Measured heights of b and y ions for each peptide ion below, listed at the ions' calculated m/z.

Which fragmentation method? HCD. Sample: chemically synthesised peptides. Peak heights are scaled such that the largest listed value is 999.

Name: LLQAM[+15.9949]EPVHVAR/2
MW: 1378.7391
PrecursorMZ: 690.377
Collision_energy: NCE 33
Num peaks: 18
175.119 496 y1
227.175 238 b2
246.156 249 y2
339.706 96 y6++
345.224 203 y3
355.234 209 b3
426.271 85 b4
482.283 266 y4
513.263 122 y9++
577.293 79 y10++
633.835 89 y11++
678.405 999 y6
807.447 389 y7
898.470 96 b8
954.483 377 y8
1025.520 620 y9
1035.529 79 b9
1153.578 327 y10

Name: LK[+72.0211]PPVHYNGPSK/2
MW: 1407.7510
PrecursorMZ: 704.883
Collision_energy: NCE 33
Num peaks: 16
147.113 117 y1
314.207 514 b2
331.198 14 y3
388.219 28 y4
401.696 28 y7++
411.260 16 b3
451.230 15 y8++
499.756 158 y9++
502.262 55 y5
548.283 919 y10++
648.341 23 y11++
665.325 68 y6
802.384 107 y7
901.453 46 y8
998.505 184 y9
1095.558 999 y10

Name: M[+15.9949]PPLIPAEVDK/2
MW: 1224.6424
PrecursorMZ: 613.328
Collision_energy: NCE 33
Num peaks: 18
147.113 152 y1
245.095 99 b2
262.140 159 y2
329.674 23 y6++
342.148 32 b3
361.208 104 y3
455.232 57 b4
490.251 35 y4
491.284 58 y9++
539.811 187 y10++
561.288 29 y5
568.316 67 b5
658.341 999 y6
771.425 249 y7
865.449 27 b8
884.509 120 y8
981.562 497 y9
1078.614 77 y10

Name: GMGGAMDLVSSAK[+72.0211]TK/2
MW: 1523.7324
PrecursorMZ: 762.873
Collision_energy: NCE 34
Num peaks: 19
147.113 155 y1
189.069 145 b2
246.091 94 b3
248.160 177 y2
303.112 65 b4
374.149 174 b5
448.277 258 y3
519.314 166 y4
606.346 244 y5
689.821 28 b14++
693.378 999 y6
733.301 49 b8
792.446 639 y7
905.530 384 y8
1020.557 596 y9
1151.598 465 y10
1222.635 94 y11
1279.656 76 y12
1336.678 203 y13

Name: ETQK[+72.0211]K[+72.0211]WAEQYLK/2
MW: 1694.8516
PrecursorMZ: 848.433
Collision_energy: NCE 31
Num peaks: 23
147.113 791 y1
231.098 135 b2
260.197 393 y2
423.260 536 y3
508.756 27 b7++
551.319 275 y4
559.272 83 b4
569.301 175 y8++
669.359 97 y9++
680.361 301 y5
733.388 99 y10++
751.398 564 y6
759.388 67 b5
775.380 28 b11++
937.478 999 y7
945.468 111 b6
1016.505 40 b7
1137.594 563 y8
1337.710 159 y9
1436.669 30 b10
1465.769 21 y10
1549.753 13 b11
1566.816 20 y11

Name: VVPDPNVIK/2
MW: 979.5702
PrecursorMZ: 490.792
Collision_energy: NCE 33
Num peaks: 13
147.113 90 y1
199.144 146 b2
260.197 52 y2
285.684 24 y5++
359.265 33 y3
391.724 293 y7++
441.258 5 y8++
473.308 27 y4
570.361 999 y5
622.320 2 b6
685.388 142 y6
782.441 368 y7
881.509 3 y8

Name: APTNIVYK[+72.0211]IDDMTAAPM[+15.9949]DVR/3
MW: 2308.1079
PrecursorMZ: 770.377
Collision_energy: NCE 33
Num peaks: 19
169.097 136 b2
175.119 659 y1
270.145 117 b3
274.187 957 y2
317.155 417 y5++
352.673 78 y6++
384.188 104 b4
389.214 121 y3
497.272 403 b5
536.805 82 b9++
596.340 505 b6
633.302 999 y5
704.340 607 y6
759.404 420 b7
775.377 645 y7
876.424 317 y8
959.520 398 b8
1187.631 99 b10
1302.658 113 b11

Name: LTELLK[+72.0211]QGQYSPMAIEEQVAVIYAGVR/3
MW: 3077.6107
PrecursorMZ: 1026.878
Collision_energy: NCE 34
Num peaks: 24
175.119 224 y1
215.139 110 b2
331.209 113 y3
344.182 111 b3
402.246 128 y4
457.266 151 b4
565.309 378 y5
570.350 133 b5
678.393 402 y6
715.880 96 b12++
770.466 136 b6
777.462 380 y7
848.499 999 y8
898.524 101 b7
947.567 289 y9
1075.626 283 y10
1083.604 82 b9
1204.668 296 y11
1246.668 130 b10
1333.700 395 b11
1333.711 395 y12
1446.795 102 y13
1517.832 72 y14
1561.793 78 b13

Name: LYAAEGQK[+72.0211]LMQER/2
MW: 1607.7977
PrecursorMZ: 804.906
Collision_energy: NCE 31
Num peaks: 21
175.119 856 y1
277.155 999 b2
304.162 221 y2
348.192 464 b3
419.229 180 b4
432.220 408 y3
502.763 22 y7++
531.274 46 y8++
548.271 48 b5
563.261 355 y4
589.300 33 b10++
676.345 313 y5
733.352 10 b7
876.461 241 y6
933.468 28 b8
1004.519 120 y7
1046.552 81 b9
1061.541 399 y8
1190.583 220 y9
1261.620 181 y10
1332.658 183 y11

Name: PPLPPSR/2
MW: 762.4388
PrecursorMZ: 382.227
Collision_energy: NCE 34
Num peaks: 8
175.119 548 y1
195.113 150 b2
262.151 16 y2
285.174 703 y5++
333.700 236 y6++
359.204 160 y3
569.341 999 y5
666.393 434 y6

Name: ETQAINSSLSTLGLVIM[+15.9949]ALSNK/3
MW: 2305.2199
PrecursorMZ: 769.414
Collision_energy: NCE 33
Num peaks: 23
147.113 247 y1
231.098 90 b2
261.156 330 y2
348.188 819 y3
359.156 195 b3
396.718 156 y7++
430.193 445 b4
461.272 273 y4
532.309 396 y5
543.277 276 b5
657.320 69 b6
679.344 591 y6
744.352 103 b7
792.428 999 y7
831.384 113 b8
891.497 554 y8
1004.581 211 y9
1061.602 948 y10
1132.548 43 b11
1174.686 178 y11
1275.734 81 y12
1302.654 145 b13
1362.766 81 y13